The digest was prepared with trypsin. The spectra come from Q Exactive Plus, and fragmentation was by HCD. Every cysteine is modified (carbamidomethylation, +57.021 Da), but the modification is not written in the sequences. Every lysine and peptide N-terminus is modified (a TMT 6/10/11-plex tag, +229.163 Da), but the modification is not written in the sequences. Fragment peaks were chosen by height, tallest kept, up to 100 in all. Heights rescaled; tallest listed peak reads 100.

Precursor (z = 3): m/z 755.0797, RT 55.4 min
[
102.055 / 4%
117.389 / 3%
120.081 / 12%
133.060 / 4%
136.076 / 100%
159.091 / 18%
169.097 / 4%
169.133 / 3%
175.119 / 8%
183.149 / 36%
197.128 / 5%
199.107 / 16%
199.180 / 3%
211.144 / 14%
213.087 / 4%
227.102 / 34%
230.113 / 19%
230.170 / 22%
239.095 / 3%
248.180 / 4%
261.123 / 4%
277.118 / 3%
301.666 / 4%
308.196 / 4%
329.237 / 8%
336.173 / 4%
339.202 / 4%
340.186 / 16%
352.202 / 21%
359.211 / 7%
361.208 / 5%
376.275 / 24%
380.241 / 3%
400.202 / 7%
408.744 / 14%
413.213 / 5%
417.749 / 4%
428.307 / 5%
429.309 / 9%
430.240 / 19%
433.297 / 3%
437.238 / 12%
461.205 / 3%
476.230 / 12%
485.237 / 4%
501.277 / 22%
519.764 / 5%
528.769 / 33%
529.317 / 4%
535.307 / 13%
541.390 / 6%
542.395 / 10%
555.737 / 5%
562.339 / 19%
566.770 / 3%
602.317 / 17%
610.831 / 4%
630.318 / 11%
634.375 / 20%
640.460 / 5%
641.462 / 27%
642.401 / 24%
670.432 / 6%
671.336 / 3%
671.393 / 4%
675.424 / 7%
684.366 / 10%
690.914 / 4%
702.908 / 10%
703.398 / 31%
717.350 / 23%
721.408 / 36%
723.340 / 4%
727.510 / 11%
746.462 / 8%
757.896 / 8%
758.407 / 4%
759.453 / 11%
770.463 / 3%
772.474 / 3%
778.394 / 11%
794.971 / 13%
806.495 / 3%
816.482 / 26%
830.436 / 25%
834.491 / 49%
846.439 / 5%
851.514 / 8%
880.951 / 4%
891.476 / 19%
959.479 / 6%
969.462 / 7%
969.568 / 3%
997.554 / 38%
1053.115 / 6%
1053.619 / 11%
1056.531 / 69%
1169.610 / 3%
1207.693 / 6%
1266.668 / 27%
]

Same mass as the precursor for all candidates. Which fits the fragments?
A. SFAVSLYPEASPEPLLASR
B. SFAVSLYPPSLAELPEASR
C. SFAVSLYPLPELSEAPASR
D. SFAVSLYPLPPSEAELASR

(C)
Match counts for b and y ions: 8 for A, 8 for B, 17 for C and 12 for D.

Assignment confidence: 99%
Annotation: [(175.119, "y1+"), (430.240, "y4+"), (501.277, "y5+"), (630.318, "y6+"), (717.350, "y7+"), (830.436, "y8+"), (959.479, "y9+"), (1056.531, "y10+"), (528.769, "y10++"), (1169.610, "y11+"), (1266.668, "y12+"), (535.307, "b3+"), (634.375, "b4+"), (721.408, "b5+"), (834.491, "b6+"), (997.554, "b7+"), (1207.693, "b9+"), (413.213, "y4-NH3+"), (519.764, "y10-H2O++"), (891.476, "y17-H2O++"), (703.398, "b5-H2O+"), (816.482, "b6-H2O+"), (806.495, "a6+"), (169.097, "internal AP"), (183.149, "internal PL-CO"), (199.107, "internal PE-CO"), (211.144, "internal PL"), (227.102, "internal PE"), (261.123, "internal YP"), (308.196, "internal PLP"), (340.186, "internal LPE"), (437.238, "internal PLPE"), (102.055, "Imm-E"), (120.081, "Imm-F"), (136.076, "Imm-Y"), (230.170, "whole tag")]